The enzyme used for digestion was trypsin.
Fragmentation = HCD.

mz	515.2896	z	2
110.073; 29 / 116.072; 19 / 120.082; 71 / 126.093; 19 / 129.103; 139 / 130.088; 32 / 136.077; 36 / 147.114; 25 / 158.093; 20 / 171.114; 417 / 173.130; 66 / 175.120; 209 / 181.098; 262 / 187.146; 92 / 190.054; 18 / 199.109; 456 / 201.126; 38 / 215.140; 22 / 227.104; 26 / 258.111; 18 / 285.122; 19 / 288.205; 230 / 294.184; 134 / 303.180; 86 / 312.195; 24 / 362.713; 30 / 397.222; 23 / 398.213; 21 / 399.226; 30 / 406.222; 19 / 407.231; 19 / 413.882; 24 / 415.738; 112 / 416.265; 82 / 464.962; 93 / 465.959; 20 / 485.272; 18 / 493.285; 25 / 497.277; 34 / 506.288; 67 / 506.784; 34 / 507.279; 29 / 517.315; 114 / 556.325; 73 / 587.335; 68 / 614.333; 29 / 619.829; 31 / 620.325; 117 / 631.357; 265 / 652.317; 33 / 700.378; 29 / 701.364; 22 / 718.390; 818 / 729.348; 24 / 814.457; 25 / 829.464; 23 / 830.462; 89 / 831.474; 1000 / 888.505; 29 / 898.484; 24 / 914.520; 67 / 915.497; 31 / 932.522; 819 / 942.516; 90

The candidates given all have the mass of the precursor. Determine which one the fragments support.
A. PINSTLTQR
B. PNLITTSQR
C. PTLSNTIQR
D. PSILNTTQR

Option C. Number of matched b and y ions: 4 for A, 3 for B, 11 for C and 3 for D.

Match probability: 0.99
Fragment annotation: 175.120 = y1, 303.180 = y2, 416.265 = y3, 517.315 = y4, 631.357 = y5, 718.390 = y6, 831.474 = y7, 932.522 = y8, 199.109 = b2, 312.195 = b3, 399.226 = b4, 158.093 = y1-NH3, 614.333 = y5-NH3, 700.378 = y6-H2O, 701.364 = y6-NH3, 407.231 = y7-H2O^2+, 914.520 = y8-H2O, 915.497 = y8-NH3, 181.098 = b2-H2O, 294.184 = b3-H2O, 171.114 = a2, 506.288 = parent-H2O^2+, 506.784 = parent-NH3^2+, 173.130 = int LS-CO, 187.146 = int TL-CO, 201.126 = int LS, 215.140 = int TL